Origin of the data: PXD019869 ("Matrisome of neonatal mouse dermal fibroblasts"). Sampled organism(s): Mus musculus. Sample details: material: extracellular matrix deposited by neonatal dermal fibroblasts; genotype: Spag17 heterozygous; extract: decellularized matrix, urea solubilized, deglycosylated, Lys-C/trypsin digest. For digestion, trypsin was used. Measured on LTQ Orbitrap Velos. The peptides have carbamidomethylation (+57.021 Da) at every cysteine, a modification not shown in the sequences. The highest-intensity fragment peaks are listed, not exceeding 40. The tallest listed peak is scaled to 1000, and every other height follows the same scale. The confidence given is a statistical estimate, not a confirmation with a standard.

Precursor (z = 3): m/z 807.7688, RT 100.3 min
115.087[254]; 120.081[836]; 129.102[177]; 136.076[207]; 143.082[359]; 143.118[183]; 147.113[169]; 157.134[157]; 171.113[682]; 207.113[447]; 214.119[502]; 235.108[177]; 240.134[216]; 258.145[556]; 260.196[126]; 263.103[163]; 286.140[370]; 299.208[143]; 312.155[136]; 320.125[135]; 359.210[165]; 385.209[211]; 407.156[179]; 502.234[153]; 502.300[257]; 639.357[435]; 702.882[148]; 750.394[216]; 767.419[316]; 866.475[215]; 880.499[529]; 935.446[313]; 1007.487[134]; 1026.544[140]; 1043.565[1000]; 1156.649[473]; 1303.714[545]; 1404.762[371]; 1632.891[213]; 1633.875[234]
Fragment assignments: 147.11: y1 +K, 260.20: y2 +L, 502.30: y4 +NQ, 639.36: y5 +H, 767.42: y6 +Q, 880.50: y7 +L, 1043.57: y8 +Y, 1156.65: y9 +I, 1303.71: y10 +F, 1404.76: y11 +T, 702.88: y11++, 866.48: y14++ +VN(+0.98)L, 171.11: b2 +LG, 258.15: b3 +S, 129.10: y1-H2O, 750.39: y6-NH3, 1026.54: y8-NH3, 240.13: b3-H2O, 502.23: b5-H2O, 143.12: a2, 207.11: int(SF-CO), 235.11: int(SF), 263.10: int(FD), 286.14: int(DGL), 320.13: int(FDG), 385.21: int(DGLV), 407.16: int(GSFD), 120.08: imm F, 136.08: imm Y
Proposed peptide: LGSFDGLVN(+0.98)LTFIYLQHNQLK
Estimated confidence: 0.95
Mass error: +4.4 ppm
Matched intensity: 79%
Cleavages seen: 13 of 20
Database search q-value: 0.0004
Protein match: Lumican (Lum, P51885)
Protein positions: 152-172
Protein's organism: Mus musculus
Neutral mass: 2420.285 Da
Order not shown by the fragments: L1-G2, F4-L7, V8-L10, N18-Q19